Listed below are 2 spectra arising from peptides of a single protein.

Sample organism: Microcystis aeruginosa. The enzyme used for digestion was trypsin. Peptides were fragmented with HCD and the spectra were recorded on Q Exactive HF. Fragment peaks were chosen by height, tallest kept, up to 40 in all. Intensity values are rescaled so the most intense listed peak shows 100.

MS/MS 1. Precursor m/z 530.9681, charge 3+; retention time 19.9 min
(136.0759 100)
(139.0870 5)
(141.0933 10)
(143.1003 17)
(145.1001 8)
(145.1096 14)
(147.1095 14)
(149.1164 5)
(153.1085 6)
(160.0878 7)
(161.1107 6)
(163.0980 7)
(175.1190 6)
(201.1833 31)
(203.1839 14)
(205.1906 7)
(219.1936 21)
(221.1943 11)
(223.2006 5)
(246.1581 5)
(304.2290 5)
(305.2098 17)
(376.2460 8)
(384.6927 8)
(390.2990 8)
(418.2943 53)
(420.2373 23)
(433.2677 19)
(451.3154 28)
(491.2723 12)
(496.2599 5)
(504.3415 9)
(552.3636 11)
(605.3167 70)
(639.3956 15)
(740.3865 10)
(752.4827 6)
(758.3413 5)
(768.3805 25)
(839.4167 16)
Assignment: [+304.2054]-DANYALSTK[+304.2054]
Confidence: confident, 99%
Competing matches: none in contention
Explained peaks: [(451.3154, "y1"), (552.3636, "y2"), (639.3956, "y3"), (752.4827, "y4"), (420.2373, "b1"), (491.2723, "b2"), (605.3167, "b3"), (768.3805, "b4"), (839.4167, "b5"), (740.3865, "a4"), (136.0759, "imm(Y)"), (305.2098, "whole tag")]

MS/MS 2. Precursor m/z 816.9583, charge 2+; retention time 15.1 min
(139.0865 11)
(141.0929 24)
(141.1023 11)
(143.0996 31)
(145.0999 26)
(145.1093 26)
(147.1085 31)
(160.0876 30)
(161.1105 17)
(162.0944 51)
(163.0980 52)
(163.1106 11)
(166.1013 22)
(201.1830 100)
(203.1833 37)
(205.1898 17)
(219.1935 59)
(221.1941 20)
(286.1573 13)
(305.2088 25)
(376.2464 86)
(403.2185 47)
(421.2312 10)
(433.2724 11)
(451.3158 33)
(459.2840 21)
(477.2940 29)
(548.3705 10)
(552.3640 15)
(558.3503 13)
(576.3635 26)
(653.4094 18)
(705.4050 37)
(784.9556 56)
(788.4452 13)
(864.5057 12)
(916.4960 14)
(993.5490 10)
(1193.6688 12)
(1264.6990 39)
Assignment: [+304.2054]-ATVEM[+15.9949]QTTK[+304.2054]
Confidence: confident, 99%
Competing matches: none in contention
Explained peaks: [(451.3158, "y1"), (552.3640, "y2"), (653.4094, "y3"), (376.2464, "b1"), (477.2940, "b2"), (576.3635, "b3"), (705.4050, "b4"), (864.5057, "y5-CH4SO"), (993.5490, "y6-CH4SO"), (1193.6688, "y8-CH4SO"), (459.2840, "b2-H2O"), (558.3503, "b3-H2O"), (788.4452, "b5-CH4SO"), (916.4960, "b6-CH4SO"), (548.3705, "a3"), (784.9556, "prec-CH4SO(2+)"), (305.2088, "whole tag")]

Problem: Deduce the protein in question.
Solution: peptidylprolyl isomerase (MAE_13090, B0JTU3).

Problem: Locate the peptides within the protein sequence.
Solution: DANYALSTK (96-104), ATVEMQTTK (186-194).

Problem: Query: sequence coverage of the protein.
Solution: Of the 372 residues in the protein, the peptides cover 18, or 5%.